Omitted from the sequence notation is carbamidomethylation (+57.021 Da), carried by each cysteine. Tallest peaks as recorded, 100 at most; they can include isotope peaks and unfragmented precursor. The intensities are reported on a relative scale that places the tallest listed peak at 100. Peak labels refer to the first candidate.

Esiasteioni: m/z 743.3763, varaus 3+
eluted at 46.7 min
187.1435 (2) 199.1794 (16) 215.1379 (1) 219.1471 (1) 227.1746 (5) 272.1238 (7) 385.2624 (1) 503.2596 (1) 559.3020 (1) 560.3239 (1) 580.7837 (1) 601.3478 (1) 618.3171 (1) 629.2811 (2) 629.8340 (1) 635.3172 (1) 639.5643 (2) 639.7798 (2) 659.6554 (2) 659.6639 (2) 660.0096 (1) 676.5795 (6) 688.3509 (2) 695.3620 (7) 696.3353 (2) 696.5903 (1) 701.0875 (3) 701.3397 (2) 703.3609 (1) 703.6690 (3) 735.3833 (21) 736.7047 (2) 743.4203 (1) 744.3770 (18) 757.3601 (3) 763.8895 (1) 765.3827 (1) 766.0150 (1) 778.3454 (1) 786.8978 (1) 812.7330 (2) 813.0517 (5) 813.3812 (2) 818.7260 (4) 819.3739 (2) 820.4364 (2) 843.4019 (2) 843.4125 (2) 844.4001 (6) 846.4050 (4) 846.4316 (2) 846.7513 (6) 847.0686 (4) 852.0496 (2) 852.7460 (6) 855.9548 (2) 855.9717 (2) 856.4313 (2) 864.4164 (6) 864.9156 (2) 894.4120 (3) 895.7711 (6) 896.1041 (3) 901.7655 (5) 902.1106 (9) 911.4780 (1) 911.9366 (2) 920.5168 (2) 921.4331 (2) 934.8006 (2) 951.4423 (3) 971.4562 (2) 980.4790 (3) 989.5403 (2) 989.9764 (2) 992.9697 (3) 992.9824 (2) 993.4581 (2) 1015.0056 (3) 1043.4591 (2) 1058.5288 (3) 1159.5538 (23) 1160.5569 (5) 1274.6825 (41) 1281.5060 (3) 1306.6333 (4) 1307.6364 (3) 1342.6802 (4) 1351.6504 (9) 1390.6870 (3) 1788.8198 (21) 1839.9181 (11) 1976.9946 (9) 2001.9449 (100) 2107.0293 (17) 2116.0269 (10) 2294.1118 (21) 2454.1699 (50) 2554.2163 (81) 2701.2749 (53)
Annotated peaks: y11 (1159.5538), y12 (1306.6333), y16²⁺ (894.4120), y18 (2001.9449), b2 (227.1746), y18-NH3²⁺ (992.9697), b11-H2O²⁺ (618.3171), a2 (199.1794), internal-SSP (272.1238), y11 iso1 (1160.5569), y12 iso1 (1307.6364)
Ranking:
- IITLTDQHFPSASEESSPIR - 85%
- something unlisted - 15%
Modified residues: none
Theoretical neutral mass: 2227.1121 Da
Explained intensity: 23%
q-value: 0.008
Measured neutral mass: 2227.107 Da
Stretches of unproven order: T3-L4, T5-H8, P10-R20

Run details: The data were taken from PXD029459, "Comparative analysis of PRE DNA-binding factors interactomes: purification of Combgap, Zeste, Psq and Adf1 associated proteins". Organism of origin: Drosophila melanogaster. S2 nuclear extract immunoprecipitated with antibody-coupled protein A Sepharose, SDS elution, TCA precipitation, SDC reduction/alkylation, trypsin digestion, SDB-RPS StageTip cleanup; nanoLC C18 reverse phase, Orbitrap Fusion Lumos, DDA with HCD. Sample conditions: strain: S2 cells; material: nuclear extract; extract: immunoprecipitation eluate. enzyme=trypsin. Spectrometer: Orbitrap Fusion Lumos.